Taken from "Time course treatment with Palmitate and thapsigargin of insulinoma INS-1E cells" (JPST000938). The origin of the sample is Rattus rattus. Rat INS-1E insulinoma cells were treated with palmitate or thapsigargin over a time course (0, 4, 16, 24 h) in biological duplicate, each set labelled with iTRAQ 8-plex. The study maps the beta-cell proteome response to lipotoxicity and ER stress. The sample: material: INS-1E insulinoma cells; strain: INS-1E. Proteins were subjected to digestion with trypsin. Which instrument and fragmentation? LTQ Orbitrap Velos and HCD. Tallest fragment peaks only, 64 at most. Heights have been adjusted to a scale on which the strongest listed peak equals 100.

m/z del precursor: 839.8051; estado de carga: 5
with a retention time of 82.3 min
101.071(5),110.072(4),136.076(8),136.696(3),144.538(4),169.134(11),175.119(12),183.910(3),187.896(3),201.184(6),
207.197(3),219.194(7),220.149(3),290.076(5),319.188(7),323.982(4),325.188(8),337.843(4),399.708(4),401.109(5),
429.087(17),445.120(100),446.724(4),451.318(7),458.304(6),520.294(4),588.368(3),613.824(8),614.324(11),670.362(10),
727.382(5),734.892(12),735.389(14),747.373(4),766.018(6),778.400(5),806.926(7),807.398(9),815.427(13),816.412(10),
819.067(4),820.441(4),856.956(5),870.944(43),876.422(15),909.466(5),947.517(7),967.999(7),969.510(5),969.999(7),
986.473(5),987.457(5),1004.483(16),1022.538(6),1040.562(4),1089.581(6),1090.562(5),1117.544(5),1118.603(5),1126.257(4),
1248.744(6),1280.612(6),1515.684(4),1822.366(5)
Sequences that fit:
1) (itraq8)-NTLQADAAHLESGQPVQC(cam)ESDVIM(ox)YIQEC(cam)EGLIR, 99%
Error: -2.0 ppm
Intensity explained: 44%
Bonds covered: 17 of 33
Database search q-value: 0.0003
Order taken from the database: N1-T2, L3-D6, P15-D21, V22-M24, C29-E30, G31-I33
Explained peaks: y1 = 175.12, y4 = 458.30, y6 = 747.37, y7 = 876.42, y8 = 1004.48, y9 = 1117.54, y10 = 1280.61, y13^2+ = 820.44, b2 = 520.29, b6 = 947.52, b8 = 1089.58, b9^2+ = 613.82, b10^2+ = 670.36, b11^2+ = 734.89, b12^2+ = 778.40, b13^2+ = 806.93, b14^2+ = 870.94, y8-18 = 986.47, y8-17 = 987.46, b5-17 = 815.43, internal QPV = 325.19, imm(Q) = 101.07, imm(H) = 110.07, imm(Y) = 136.08, b9^2+ isotope = 614.32, b11^2+ isotope = 735.39